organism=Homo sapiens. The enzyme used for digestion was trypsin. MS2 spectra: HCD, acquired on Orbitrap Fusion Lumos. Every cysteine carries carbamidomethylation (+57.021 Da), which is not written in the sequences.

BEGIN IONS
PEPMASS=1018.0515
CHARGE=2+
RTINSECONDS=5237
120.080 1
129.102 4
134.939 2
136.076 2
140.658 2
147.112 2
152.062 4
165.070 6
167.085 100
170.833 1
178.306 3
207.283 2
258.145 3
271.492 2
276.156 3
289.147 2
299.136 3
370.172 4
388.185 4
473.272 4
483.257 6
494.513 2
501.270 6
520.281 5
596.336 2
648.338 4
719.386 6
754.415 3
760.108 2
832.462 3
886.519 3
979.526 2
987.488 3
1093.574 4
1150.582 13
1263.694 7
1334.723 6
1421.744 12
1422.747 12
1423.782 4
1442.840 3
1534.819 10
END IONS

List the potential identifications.
- AATSGILSALGNFLAQMIEK (confidence 99%)

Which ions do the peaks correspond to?
immonium F 120.080
y1-H2O 129.102
y1 147.112
y2-H2O 258.145
y2 276.156
b5-H2O 370.172
b5 388.185
a6 473.272
b6-H2O 483.257
b6 501.270
y4 520.281
b7-H2O 596.336
y5 648.338
y6 719.386
b9-H2O 754.415
y7 832.462
y8 979.526
y9 1093.574
y10 1150.582
y11 1263.694
y12 1334.723
y13 1421.744
y13 isotope 1422.747
y14 1534.819

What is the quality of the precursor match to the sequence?
Calculated m/z 1018.0483 implies an error of +3.2 ppm.